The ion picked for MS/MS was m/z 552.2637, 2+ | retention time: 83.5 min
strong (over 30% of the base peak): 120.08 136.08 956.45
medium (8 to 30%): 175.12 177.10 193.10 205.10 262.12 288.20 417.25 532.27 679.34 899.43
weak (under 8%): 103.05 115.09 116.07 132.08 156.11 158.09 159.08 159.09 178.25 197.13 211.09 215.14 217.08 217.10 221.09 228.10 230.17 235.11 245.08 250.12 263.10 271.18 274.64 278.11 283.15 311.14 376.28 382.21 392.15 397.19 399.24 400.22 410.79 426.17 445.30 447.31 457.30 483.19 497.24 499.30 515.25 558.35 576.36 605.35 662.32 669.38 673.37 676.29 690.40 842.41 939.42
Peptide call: FGGYFDELR (near certain, 99%)
Share of listed intensity explained: 85% | Bonds covered: 8 of 8 | Taxon: Desulfitobacterium hafniense | Neutral mass: 1102.513 Da | Residues the ladder does not order: none
Ions assigned: imm. F (120.08), imm. Y (136.08), y1-NH3+ (158.09), y1+ (175.12), a2+ (177.10), internal-GY-CO (193.10), b2+ (205.10), internal-DE-CO (217.08), internal-GY (221.09), internal-FD-CO (235.11), internal-DE (245.08), b3+ (262.12), internal-FD (263.10), y2-NH3+ (271.18), internal-GGY (278.11), internal-YF-CO (283.15), y2+ (288.20), internal-YF (311.14), internal-FDE (392.15), y3-H2O+ (399.24), y3-NH3+ (400.22), y3+ (417.25), internal-YFD (426.17), internal-GYFD (483.19), y4-NH3+ (515.25), y4+ (532.27), y5-NH3+ (662.32), y5+ (679.34), y6+ (842.41), y7+ (899.43), y8-NH3+ (939.42), y8+ (956.45)

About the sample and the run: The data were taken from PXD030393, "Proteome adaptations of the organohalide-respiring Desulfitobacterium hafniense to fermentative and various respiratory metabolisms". Organism(s): Desulfitobacterium hafniense DCB-2. Sample conditions: strain: DCB-2; material: cells; extract: OFF-Gel peptide fraction; fraction: 01. Peptides were produced with trypsin as the protease. Fragmentation: HCD; instrument: Orbitrap Fusion Lumos.